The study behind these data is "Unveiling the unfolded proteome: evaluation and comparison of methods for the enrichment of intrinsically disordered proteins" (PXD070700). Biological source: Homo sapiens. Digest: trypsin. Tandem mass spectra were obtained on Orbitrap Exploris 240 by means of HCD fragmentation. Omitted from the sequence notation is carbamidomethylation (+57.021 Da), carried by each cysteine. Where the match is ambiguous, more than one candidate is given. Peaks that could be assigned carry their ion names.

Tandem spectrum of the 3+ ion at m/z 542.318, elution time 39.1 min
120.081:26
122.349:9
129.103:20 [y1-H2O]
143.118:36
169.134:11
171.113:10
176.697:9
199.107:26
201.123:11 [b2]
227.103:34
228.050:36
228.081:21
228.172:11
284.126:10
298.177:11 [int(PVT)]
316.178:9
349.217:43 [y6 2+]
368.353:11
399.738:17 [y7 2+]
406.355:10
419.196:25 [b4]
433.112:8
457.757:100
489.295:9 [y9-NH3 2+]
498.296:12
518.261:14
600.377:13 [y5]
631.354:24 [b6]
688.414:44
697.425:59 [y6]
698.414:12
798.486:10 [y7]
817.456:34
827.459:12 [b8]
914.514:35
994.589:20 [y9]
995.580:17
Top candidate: LSAM[+15.9949]LVPVTPEVKPK
Certainty: high
Chemical formula: C74H129N17O21S
Calculated mass: 1623.9270 Da
Explained intensity: 34%
Bonds covered: 6 of 14
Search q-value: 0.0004
Protein match: High mobility group nucleosome-binding domain-containing protein 5 (HMGN5, P82970)